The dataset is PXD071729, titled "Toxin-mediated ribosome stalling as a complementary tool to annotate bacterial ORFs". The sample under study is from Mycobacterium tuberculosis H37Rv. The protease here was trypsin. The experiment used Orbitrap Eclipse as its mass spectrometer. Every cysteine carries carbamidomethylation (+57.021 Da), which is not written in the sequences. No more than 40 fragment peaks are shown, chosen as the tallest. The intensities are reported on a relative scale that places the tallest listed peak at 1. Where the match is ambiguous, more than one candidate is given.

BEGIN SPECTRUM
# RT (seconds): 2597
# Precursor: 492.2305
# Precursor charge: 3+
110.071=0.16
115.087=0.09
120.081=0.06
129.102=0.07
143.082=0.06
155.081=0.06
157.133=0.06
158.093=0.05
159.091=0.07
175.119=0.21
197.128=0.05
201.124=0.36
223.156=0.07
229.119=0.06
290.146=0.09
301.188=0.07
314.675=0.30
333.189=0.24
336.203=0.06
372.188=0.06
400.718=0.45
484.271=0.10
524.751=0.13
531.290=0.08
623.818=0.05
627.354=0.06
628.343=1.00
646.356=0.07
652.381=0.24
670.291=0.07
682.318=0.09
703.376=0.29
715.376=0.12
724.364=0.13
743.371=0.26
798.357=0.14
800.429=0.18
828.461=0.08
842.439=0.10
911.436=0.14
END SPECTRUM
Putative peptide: QQGM[Oxidation]SWNTIEHK [toss-up]
Labelled peaks: 627.354 -> y5+, 129.102 -> y1-H2O+, 724.364 -> y6-NH3+, 670.291 -> b6-CH4SO+, 110.071 -> immonium H, 159.091 -> immonium W
Apparently also in the isolation window: AAVDPGEGLR (2+), giving 143.082 -> b2+, 175.119 -> y1+, 531.290 -> y5+, 628.343 -> y6+, 743.371 -> y7+, 842.439 -> y8+